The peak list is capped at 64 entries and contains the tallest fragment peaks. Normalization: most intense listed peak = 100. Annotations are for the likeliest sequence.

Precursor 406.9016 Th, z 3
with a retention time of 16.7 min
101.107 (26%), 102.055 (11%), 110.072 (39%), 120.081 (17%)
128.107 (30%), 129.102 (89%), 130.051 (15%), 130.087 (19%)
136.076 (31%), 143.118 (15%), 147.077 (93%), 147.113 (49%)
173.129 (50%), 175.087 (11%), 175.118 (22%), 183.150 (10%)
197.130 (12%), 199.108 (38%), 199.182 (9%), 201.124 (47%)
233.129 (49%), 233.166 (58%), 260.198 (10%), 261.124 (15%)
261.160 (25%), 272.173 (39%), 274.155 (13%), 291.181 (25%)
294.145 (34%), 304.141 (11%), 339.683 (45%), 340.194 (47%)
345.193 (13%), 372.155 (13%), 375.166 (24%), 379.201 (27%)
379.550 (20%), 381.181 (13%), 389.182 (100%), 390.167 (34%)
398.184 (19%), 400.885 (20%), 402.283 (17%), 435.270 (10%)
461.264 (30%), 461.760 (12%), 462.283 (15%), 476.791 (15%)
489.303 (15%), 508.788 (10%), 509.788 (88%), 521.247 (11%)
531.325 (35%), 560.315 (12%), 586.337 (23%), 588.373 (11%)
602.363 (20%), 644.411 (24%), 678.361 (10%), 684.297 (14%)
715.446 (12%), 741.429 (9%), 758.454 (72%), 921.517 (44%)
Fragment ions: 175.118: y1 | 402.283: y3 | 531.325: y4 | 644.411: y5 | 758.454: y6 | 921.517: y7 | 461.264: y7(2+) | 509.788: y8(2+) | 340.194: y8(3+) | 560.315: y9(2+) | 201.124: b2 | 741.429: y6-NH3 | 173.129: a2 | 375.166: int PYN | 101.107: immonium K | 102.055: immonium E | 136.076: immonium Y
Top hit: VTPYNIEKVR [confident, 99%]
Modified residues: none | Elemental formula: C55H91N15O16 | Calculated monoisotopic mass: 1217.6768 Da | Precursor error: +5.0 ppm | Bonds covered: 8 of 9 | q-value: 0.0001 | Protein match: DNA-directed RNA polymerase subunit Rpo1N (rpoA1, Q6LXI8) | Position in protein: 356-365 | Precursor neutral mass: 1217.683 Da | Residues whose order the peaks leave open: K8-V9

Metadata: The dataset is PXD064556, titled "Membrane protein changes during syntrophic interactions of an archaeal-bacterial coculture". The study's record names Nitratidesulfovibrio vulgaris str. Hildenborough and Methanococcus maripaludis S2. The sample was digested using trypsin. Fragmentation: HCD; instrument: Orbitrap Exploris 480.